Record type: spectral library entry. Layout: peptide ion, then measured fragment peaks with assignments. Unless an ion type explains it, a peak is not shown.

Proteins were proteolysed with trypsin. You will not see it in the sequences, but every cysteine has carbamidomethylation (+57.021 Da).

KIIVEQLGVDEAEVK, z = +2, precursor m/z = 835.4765
	1669.9404[100] = precursor
	1424.7728[1] = b13
	1087.5486[1] = y10
	959.4984[6] = y9
	881.5499[3] = b8
	846.4179[8] = y8
	826.4617[4] = precursor-H2O^2
	824.5316[4] = b7
	789.4106[2] = y7
	711.4371[2] = b6
	648.3713[2] = b12^2
	583.3847[2] = b5
	575.3028[1] = y5
Est. probability: 99%

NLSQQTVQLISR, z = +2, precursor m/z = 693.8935
	1159.6451[100] = y10
	1072.6198[28] = y9
	1055.5834[11] = y9-NH3
	944.5554[17] = y8
	926.5403[24] = y8-H2O
	816.4888[32] = y7
	715.4565[15] = y6
	685.3998[13] = precursor-H2O^2 isotope
	684.8958[10] = precursor-H2O^2
	616.3757[16] = y5
	554.2631[11] = b5-NH3
	488.3192[11] = y4
	457.2451[8] = LSQQ internal
	425.2158[11] = b4-H2O
Est. probability: 99%